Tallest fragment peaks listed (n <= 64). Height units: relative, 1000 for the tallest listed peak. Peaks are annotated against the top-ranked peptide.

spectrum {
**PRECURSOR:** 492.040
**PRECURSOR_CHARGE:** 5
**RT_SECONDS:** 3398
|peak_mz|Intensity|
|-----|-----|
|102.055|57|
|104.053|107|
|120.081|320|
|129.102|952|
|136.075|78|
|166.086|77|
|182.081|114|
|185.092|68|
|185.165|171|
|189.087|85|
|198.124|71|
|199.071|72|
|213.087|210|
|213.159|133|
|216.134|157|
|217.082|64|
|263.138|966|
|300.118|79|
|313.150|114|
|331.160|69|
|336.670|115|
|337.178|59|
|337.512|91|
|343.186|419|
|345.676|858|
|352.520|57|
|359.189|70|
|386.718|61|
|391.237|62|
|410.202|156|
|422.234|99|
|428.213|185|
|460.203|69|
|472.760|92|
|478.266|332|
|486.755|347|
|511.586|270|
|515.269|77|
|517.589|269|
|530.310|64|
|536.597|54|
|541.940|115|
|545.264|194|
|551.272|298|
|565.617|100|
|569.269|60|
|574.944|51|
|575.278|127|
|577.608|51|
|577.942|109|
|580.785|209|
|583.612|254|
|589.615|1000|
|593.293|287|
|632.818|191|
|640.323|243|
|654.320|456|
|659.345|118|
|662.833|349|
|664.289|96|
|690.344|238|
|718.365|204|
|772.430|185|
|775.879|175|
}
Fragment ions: y1+ +F (166.086); y2+ +P (263.138); y3+ +K (391.237); y4+ +S (478.266); y5+ +D (593.293); y6+ +P (690.344); y6++ (345.676); y10++ (575.278); b6++ (422.234); b7++ +E (486.755); b9++ +MG (580.785); b10++ +F (654.320); b11++ +K (718.365); b12++ +D (775.879); b12+++ (517.589); b13+++ +T (551.272); b14+++ +D (589.615); y6-H2O++ (336.670); internal DP-CO (185.092); internal DT-CO (189.087); internal SK-H2O (198.124); internal DT-H2O (199.071); internal DP (213.087); internal SK (216.134); internal DT (217.082); internal PDS (300.118); internal DSK-H2O (313.150); internal DSK (331.160); internal PDSK (428.213); internal KDTD (460.203); immonium E (102.055); immonium M (104.053); immonium F (120.081)
Candidate: RRC(+57.02)KLEEMGFKDTDPDSKPF
Assignment confidence: secure, 99%
Formula: C105H166N30O34S2; Calculated mass: 2455.1624 Da; Intensity explained: 61%; Backbone bonds with an ion: 13 of 19; Precursor neutral mass: 2455.164 Da; Stretches of unproven order: R1-E6, M8-G9

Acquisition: Sample species: Homo sapiens. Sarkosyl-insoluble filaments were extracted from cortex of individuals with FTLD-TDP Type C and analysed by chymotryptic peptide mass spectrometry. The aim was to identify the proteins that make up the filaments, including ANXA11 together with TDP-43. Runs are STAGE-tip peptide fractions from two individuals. Conditions of this sample: material: prefrontal cortex, sarkosyl-insoluble filament extract; clinical group: FTLD-TDP type C; extract: sarkosyl-insoluble, chymotrypsin digest; fraction: 3. Proteins were digested with chymotrypsin. Instrument: Q Exactive Plus (fragmentation by HCD).